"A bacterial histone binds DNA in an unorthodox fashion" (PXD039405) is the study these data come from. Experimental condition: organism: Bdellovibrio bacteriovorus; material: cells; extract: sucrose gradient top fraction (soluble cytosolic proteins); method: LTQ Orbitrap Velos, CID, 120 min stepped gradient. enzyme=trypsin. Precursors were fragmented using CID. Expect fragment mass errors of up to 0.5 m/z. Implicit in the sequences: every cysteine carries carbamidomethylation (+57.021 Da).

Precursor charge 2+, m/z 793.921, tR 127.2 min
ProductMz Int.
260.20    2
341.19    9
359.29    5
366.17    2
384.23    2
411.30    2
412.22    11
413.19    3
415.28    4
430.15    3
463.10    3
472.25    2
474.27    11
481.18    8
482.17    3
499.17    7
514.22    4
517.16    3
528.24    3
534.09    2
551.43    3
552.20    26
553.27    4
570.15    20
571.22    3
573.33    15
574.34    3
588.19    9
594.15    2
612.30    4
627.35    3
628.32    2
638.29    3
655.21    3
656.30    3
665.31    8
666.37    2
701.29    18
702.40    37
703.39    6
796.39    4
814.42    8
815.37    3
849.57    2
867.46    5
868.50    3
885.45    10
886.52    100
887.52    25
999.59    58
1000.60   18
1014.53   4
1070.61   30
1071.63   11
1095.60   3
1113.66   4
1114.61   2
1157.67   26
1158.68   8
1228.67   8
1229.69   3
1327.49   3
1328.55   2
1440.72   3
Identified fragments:
260.20 y2
359.29 y3
474.27 y4
573.33 y5
702.40 y6
886.52 y8
999.59 y9
1070.61 y10
1157.67 y11
1228.67 y12
430.15 b5
517.16 b6
588.19 b7
701.29 b8
814.42 b9
885.45 b10
1014.53 b11
1113.66 b12
1327.49 b14
412.22 b5-18
499.17 b6-18
570.15 b7-18
796.39 b9-18
867.46 b10-18
1095.60 b12-18
341.19 b4-18 or y3-18
413.19 b5-18 iso1
574.34 y5 iso1
703.39 y6 iso1
815.37 b9 iso1
887.52 y8 iso1
1000.60 y9 iso1
1071.63 y10 iso1
1114.61 b12 iso1
1158.68 y11 iso1
1229.69 y12 iso1
1328.55 b14 iso1
Candidate: EGGDASAILAEVDVLK
ID confidence: 0.99
Modifications: none | Calculated monoisotopic mass: 1585.8199 Da | Intensity explained: 82% | Cleavages seen: 11 of 15 | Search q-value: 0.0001 | Protein match: Serine--tRNA ligase (serS, Q6MRK1) | Precursor neutral mass: 1585.827 Da | Stretches of unproven order: E1-D4, L15-K16